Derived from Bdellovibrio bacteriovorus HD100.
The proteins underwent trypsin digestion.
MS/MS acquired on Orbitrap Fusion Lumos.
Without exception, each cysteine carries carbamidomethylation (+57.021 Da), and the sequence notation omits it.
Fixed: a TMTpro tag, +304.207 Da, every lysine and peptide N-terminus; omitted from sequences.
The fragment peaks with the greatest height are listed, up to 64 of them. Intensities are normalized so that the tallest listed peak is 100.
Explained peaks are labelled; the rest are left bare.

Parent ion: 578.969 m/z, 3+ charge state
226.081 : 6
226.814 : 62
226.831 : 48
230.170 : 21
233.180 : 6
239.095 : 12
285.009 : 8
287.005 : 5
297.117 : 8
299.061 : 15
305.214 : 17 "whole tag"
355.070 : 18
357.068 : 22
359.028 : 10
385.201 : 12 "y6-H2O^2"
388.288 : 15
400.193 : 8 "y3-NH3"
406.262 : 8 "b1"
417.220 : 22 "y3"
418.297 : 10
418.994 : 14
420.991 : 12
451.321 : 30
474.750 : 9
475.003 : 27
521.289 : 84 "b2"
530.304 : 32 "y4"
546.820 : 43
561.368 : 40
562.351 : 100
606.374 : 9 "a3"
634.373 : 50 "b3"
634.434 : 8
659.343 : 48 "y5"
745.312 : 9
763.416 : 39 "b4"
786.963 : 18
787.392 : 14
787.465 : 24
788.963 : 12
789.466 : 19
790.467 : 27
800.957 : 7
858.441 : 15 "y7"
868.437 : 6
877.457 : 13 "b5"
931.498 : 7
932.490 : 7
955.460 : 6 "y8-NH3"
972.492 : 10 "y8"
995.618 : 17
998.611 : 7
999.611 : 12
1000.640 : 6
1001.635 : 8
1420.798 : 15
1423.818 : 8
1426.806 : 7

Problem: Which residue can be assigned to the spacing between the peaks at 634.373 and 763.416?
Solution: A residue mass of 129.043, that of glutamate (E), matches the observed gap of 129.043.

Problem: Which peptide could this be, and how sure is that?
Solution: {"TDLENAQELNQR": "near certain"}